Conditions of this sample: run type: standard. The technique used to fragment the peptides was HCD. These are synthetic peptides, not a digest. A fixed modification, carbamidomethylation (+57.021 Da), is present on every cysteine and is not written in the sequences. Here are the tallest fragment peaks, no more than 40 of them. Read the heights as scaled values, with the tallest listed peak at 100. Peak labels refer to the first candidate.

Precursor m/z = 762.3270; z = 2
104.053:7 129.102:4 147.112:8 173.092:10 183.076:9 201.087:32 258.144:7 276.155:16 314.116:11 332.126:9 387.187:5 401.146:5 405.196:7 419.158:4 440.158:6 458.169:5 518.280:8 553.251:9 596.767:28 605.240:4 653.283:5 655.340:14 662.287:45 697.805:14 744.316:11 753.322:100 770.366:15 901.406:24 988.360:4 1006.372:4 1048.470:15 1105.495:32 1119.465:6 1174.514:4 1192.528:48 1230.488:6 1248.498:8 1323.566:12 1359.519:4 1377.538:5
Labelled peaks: 753.322 (precursor-H2O^2+), 1192.528 (y(10)), 662.287 (y(11)^2+), 1105.495 (y(9)), 201.087 (b(2)), 596.767 (y(10)^2+), 901.406 (y(7)), 276.155 (y(2)), 770.366 (y(6)), 1048.470 (y(8)), 655.340 (y(5)), 697.805 (y(12)^2+), 1323.566 (y(11)), 314.116 (b(3)-H2O), 173.092 (a(2)), 332.126 (b(3)), 553.251 (y(9)^2+), 183.076 (b(2)-H2O), 1248.498 (b(11)), 518.280 (y(4)), 147.112 (y(1)), 258.144 (y(2)-H2O), 405.196 (y(3)), 104.053 (immonium M), 1230.488 (b(11)-H2O), 1119.465 (b(10)), 387.187 (y(3)-H2O), 1377.538 (b(12)), 653.283 (y(11)-H2O^2+), 401.146 (b(4)-H2O), 458.169 (b(5)-H2O), 1174.514 (y(10)-H2O), 605.240 (b(6)-H2O), 129.102 (y(1)-H2O), 988.360 (b(9)-H2O), 419.158 (b(4)), 1006.372 (b(9)), 1359.519 (b(12)-H2O)
First choice: EAMSGFMDHLEEK
ID confidence: firm, 99%
Modified residues: none
Elemental formula: C64H98N16O23S2
Precursor mass error: -2.5 ppm
Explained intensity: 97%
Bonds covered: 12 of 12
Precursor neutral mass: 1522.639 Da
Stretches of unproven order: none